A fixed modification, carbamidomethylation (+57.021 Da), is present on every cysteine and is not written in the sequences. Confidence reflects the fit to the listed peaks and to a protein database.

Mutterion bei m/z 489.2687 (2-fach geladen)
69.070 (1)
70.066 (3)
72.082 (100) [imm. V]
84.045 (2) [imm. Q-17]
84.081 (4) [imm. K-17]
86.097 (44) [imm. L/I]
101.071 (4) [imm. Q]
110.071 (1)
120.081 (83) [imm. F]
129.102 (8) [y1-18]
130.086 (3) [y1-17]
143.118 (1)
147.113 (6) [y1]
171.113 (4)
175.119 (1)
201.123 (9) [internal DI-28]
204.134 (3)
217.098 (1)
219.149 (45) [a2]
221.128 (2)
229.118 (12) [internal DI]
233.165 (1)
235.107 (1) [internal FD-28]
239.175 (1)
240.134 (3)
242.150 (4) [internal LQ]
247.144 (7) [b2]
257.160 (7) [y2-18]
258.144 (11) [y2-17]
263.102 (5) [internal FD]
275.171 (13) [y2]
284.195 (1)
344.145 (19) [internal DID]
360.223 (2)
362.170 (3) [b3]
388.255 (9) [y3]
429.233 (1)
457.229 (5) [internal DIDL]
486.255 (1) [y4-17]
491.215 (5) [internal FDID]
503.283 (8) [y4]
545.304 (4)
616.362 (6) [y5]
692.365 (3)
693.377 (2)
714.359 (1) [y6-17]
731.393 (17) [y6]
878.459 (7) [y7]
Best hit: VFDIDLQK
Conf.: high, 99%
Alternative assignments: none close
Calculated monoisotopic mass: 976.5229 Da | Precursor mass error: -0.1 ppm | Bond coverage: 7 of 7 | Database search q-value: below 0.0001 | Precursor neutral mass: 976.523 Da | Residues the ladder does not order: none

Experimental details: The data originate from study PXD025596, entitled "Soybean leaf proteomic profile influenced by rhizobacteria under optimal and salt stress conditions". Organism of origin: Glycine max. Recorded for this sample: material: leaf; setting: growth chamber, vermiculite; time: 28 days after planting. Proteolysis: trypsin. Instrument used: Q Exactive HF.